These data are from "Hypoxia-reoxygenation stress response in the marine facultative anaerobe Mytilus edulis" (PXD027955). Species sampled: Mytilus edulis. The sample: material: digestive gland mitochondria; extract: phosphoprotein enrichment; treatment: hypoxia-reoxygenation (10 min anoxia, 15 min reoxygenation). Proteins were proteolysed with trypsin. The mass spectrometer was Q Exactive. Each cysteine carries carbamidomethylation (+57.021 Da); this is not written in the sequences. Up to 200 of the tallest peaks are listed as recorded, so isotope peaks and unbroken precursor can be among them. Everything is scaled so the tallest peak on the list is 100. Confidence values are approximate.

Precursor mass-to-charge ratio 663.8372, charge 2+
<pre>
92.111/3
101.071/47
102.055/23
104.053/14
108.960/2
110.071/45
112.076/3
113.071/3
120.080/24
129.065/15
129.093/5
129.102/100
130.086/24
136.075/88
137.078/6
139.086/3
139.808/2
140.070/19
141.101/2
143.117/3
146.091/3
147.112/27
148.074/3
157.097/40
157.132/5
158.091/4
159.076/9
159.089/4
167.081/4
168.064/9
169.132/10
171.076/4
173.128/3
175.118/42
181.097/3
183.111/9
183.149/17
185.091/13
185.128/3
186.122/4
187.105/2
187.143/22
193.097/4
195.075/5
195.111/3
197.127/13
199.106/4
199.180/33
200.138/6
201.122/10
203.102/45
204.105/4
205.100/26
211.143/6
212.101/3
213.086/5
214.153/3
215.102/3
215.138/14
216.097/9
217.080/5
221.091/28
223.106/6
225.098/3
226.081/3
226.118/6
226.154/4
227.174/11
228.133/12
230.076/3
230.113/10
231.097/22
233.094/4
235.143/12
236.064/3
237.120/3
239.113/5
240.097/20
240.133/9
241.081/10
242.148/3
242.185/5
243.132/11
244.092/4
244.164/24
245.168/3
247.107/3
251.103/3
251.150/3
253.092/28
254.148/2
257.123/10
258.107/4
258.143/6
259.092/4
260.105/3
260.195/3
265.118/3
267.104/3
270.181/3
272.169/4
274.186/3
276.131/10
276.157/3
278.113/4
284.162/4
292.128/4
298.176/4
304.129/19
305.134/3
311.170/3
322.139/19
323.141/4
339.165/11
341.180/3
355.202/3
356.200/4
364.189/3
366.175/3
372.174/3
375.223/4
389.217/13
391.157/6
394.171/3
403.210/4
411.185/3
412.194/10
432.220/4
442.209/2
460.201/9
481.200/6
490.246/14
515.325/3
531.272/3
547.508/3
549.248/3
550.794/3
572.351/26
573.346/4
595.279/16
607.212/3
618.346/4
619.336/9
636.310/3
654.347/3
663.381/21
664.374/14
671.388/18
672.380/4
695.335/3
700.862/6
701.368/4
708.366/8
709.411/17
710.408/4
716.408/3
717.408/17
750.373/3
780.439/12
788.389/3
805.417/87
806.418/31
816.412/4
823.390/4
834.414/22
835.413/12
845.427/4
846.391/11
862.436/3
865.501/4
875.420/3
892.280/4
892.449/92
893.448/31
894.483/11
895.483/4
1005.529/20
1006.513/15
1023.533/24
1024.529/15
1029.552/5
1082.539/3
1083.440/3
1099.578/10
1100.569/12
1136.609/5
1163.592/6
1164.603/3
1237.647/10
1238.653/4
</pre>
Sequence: YGTISPLYQER (secure, 99%)
Molecular formula: C60H91N15O19
Matched intensity: 29%
Backbone bonds with an ion: 9 of 10
Protein match: alpha-L-fucosidase (MEDL_12403, A0A8S3QSM7)
Assignments:
mz,ion
892.449,y7+
136.075,imm. Y
805.417,y6+
101.071,imm. Q
175.118,y1+
806.418,y6+ isotope
893.448,y7+ isotope
221.091,b2+
102.055,imm. E
1005.529,y8+
304.129,b3-H2O+
322.139,b3+
595.279,y4+
708.366,y5+
137.078,imm. Y isotope
1163.592,y10+
432.220,y3+
193.097,a2+
403.210,y6++
298.176,internal ISP
323.141,b3+ isotope
158.091,y1-NH3+
788.389,y6-NH3+
1164.603,y10+ isotope
875.420,y7-NH3+
305.134,b3-H2O+ isotope